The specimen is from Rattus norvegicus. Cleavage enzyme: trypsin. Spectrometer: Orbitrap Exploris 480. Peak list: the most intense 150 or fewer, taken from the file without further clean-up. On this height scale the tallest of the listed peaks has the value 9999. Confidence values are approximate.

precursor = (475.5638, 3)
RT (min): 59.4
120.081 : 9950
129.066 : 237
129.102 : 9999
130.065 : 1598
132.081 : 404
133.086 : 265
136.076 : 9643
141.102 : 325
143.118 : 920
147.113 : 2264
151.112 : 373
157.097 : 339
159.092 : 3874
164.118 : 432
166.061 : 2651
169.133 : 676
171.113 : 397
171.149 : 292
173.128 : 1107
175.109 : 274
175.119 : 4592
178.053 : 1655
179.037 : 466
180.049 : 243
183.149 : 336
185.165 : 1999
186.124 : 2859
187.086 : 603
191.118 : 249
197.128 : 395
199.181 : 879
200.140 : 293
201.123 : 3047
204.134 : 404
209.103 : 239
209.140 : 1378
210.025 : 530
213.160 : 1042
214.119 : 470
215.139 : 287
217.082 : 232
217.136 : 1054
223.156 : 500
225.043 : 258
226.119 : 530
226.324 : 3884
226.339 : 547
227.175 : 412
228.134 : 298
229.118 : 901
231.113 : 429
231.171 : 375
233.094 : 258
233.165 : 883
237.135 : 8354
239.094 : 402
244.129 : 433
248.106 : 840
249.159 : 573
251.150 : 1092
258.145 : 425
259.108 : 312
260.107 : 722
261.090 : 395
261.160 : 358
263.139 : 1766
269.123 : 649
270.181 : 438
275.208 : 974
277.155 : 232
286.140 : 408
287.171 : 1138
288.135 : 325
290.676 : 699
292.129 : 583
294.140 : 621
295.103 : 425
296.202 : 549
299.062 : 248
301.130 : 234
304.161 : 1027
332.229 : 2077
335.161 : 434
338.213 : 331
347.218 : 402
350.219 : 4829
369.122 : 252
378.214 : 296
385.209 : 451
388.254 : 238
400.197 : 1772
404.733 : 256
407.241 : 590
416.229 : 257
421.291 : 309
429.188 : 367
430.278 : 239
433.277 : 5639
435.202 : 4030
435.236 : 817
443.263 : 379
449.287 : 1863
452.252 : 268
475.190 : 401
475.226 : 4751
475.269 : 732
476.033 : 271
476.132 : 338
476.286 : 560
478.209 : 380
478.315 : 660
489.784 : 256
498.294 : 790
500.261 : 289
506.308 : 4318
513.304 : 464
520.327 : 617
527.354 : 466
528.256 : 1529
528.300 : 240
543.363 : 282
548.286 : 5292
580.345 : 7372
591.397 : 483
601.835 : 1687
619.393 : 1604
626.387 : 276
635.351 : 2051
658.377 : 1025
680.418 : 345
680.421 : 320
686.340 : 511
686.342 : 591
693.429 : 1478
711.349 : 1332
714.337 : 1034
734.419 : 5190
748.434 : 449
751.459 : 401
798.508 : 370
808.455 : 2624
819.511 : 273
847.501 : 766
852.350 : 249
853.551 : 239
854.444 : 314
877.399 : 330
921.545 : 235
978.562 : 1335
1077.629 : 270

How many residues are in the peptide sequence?
Residues: 10.

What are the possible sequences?
VHYQWYLMER (confidence 99%)

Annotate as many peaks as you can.
136.076 [immonium Y], 159.092 [immonium W], 175.119 [y1+], 209.140 [a2+], 237.135 [b2+], 304.161 [y2+], 400.197 [b3+], 429.188 [HYQ internal], 435.202 [y3+], 478.209 [YQW internal], 500.261 [a4+], 528.256 [b4+], 548.286 [y4+], 686.342 [a5+], 711.349 [y5+], 714.337 [b5+], 877.399 [b6+]
Further peaks fit a co-eluting peptide: VHLVGIDIFTGKK, 3+, precursor 476.29. Ions: 147.113 [y1+], 275.208 [y2+], 332.229 [y3+], 350.219 [b3+], 433.277 [y4+], 449.287 [b4+], 506.308 [b5+], 580.345 [y5+], 619.393 [b6+], 693.429 [y6+], 734.419 [b7+], 808.455 [y7+], 847.501 [b8+], 921.545 [y8+], 978.562 [y9+], 1077.629 [y10+]